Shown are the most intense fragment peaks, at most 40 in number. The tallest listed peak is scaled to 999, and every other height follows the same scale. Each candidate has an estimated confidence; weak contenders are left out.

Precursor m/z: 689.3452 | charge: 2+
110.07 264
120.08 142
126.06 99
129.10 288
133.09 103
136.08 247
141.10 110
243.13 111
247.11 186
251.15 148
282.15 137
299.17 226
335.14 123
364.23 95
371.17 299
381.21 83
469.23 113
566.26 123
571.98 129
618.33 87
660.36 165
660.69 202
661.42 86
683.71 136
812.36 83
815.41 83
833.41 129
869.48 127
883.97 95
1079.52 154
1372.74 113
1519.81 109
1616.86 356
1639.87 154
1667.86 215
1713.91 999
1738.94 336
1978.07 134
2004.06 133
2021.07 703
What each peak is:
- y2 +PM, 247.11
- y7, 812.36
- y10 +PVA, 1079.52
- b3 +QGI, 299.17
- b3-NH3, 282.15
- imm(H), 110.07
Proposed peptides:
- QGIPVAPHTTEPM	probable, 90%
Chemical formula: C60H96N16O19S
Precursor error: +0.0 ppm
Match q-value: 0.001
From protein: Transcription factor p65 (RELA, Q04206)
Taxon: Homo sapiens

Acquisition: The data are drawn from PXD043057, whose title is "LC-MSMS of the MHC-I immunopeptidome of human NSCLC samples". The sample comes from Homo sapiens. The sample: material: lung tumor tissue; clinical group: non-small cell lung carcinoma; extract: MHC class I immunoprecipitation (W6/32), eluted peptides. Was there a digestion step? No, the peptides were measured without protease treatment. The peptides were measured on orbitrap.